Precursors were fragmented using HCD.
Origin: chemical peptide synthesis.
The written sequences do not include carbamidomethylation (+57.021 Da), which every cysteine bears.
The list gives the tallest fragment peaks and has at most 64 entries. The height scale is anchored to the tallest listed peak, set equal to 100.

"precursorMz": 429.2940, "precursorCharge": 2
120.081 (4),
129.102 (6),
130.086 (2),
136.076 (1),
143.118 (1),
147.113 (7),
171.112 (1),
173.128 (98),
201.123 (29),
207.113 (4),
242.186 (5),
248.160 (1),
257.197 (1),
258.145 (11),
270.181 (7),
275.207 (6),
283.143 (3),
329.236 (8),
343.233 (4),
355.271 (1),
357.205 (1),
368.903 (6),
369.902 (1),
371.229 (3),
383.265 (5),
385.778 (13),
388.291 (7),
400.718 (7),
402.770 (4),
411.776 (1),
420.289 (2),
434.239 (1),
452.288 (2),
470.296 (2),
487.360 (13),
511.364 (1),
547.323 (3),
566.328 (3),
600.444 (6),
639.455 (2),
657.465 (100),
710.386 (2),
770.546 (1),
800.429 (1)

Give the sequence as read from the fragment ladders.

The precursor ion at m/z 429.2940 carries charge 2+, so its neutral mass is 856.573 Da.

y ions in order from the C-terminus, measured from water plus a proton (19.018):
y1 147.113: +128.095 = K
y2 275.207: +128.094 = K
y3 388.291: +113.084 = L/I
y4 487.360: +99.069 = V
y5 600.444: +113.084 = L/I
y6 657.465: +57.021 = G
y7 770.546: +113.081 = L/I
The gap from the last y ion to the whole peptide (MH+) is 87.03, which corresponds to S

In the b series, reading runs from the N-terminus and begins at a proton (1.007):
b2 201.123: +200.116 = tentatively L/I + S, or T + V, order unknown
b3 258.145: +57.022 = G
b4 371.229: +113.084 = L/I
b5 470.296: +99.067 = V
From the final b ion to the whole peptide (MH+ minus water): 369.27 = a gap (residues unknown)

We match the spectrum to SLGLVLKK, calculated mass 856.575 Da. The steps do not tell L from I, so the letters chosen there are not shown by the ladders.

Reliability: very strong
Peaks accounted for: 147.113 (y1); 275.207 (y2); 388.291 (y3); 487.360 (y4); 600.444 (y5); 657.465 (y6); 329.236 (y6++); 770.546 (y7); 385.778 (y7++); 201.123 (b2); 258.145 (b3); 371.229 (b4); 470.296 (b5); 129.102 (y1-H2O); 130.086 (y1-NH3); 257.197 (y2-H2O); 452.288 (b5-H2O); 173.128 (a2); 343.233 (a4); 420.289 (precursor-H2O++); 143.118 (internal-LG-CO); 171.112 (internal-LG); 242.186 (internal-LK); 270.181 (internal-GLV); 383.265 (internal-LGLV)